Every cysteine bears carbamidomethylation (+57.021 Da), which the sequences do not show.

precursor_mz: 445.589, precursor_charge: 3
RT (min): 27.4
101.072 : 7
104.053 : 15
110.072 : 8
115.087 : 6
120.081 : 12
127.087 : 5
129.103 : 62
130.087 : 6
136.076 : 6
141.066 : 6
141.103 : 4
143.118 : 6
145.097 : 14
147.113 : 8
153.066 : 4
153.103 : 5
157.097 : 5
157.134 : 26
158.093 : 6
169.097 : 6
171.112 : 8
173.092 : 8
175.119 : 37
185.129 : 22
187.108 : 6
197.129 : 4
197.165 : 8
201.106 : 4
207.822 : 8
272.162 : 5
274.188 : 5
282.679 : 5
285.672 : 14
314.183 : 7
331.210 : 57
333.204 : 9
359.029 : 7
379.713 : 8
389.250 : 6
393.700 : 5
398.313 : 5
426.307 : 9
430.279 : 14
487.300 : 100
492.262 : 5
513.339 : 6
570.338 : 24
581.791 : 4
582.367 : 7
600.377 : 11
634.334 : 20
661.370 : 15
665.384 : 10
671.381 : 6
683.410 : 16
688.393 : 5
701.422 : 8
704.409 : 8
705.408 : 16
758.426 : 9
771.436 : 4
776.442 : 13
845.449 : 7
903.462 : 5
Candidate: KIALSSTM(+15.99)GVGVR
Probability correct: 99%
Other candidates: none found
Measured neutral mass: 1333.745 Da
Assigned peaks: imm(M) at 104.053, int GV-28 at 129.103, int GV at 157.097, int IA-28 at 157.134, y1-17 at 158.093, y1 at 175.119, int IA at 185.129, int ALS at 272.162, y2 at 274.188, y3-17 at 314.183, y3 at 331.210, a4 at 398.313, b4 at 426.307, y4 at 430.279, y5 at 487.300, b5 at 513.339, y6-64 at 570.338, b6-18 at 582.367, b6 at 600.377, y6 at 634.334, y7-64 at 671.381, b7-18 at 683.410, b7 at 701.422, y9-64 at 845.449

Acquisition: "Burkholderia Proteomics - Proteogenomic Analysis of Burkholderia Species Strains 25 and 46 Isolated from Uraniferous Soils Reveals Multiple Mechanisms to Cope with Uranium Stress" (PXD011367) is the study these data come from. The sample was taken from Burkholderia sp. H5.7(2011). Sample details: strain: SRS-46; genome: SAMN08567954; material: cells; treatment: untreated (no uranium); dose: 0 µM uranium; time: 1 day; medium: 4 M medium with 0.04% yeast extract. The proteins underwent trypsin digestion. The spectra were recorded on Q Exactive.